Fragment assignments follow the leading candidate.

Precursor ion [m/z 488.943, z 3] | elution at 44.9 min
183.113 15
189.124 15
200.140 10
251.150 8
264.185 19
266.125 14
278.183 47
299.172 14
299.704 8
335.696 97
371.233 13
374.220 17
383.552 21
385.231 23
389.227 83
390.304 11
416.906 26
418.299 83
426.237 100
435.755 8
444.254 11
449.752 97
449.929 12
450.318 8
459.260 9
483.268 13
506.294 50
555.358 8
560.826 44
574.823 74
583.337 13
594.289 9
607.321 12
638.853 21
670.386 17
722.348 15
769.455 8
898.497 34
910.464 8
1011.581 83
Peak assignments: 189.12 [y2 +VA]; 910.46 [y8]; 418.30 [b1 +(tmtpro)-L]; 555.36 [b2 +H]; 278.18 [b2++]; 670.39 [b3 +D]; 335.70 [b3++]; 769.46 [b4 +V]; 385.23 [b4++]; 898.50 [b5 +E]; 449.75 [b5++]; 1011.58 [b6 +L]; 506.29 [b6++]; 574.82 [b7++ +H]; 638.85 [b8++ +Q]; 299.17 [y3-H2O]; 390.30 [a1]; 483.27 [p-NH3+++]; 251.15 [internal LH]; 266.13 [internal HQ]
Likeliest peptide: (tmtpro)-LHDVELHQVA (prob. 0.99)
Modifications: a TMTpro tag on the N-terminus | Chemical formula: C59[13C]7H106N16[15N]2O19 | Theoretical neutral mass: 1463.8057 Da | Matched intensity: 61% | Cleavages seen: 8 of 9 | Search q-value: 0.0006 | Protein: Guanine nucleotide-binding protein subunit beta-5 (Gnb5, P62881) | Position in protein: 75-84 | Organism: Mus musculus | Measured neutral mass: 1463.807 Da | Termini: one end was not made by the enzyme | Stretches of unproven order: V9-A10

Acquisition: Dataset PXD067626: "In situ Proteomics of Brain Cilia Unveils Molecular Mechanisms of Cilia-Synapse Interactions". The specimen is from Mus musculus. Experimental condition: extract: streptavidin-enriched biotinylated proteins; fraction: fraction 3. Digestion protease: trypsin. Fragmentation type: HCD.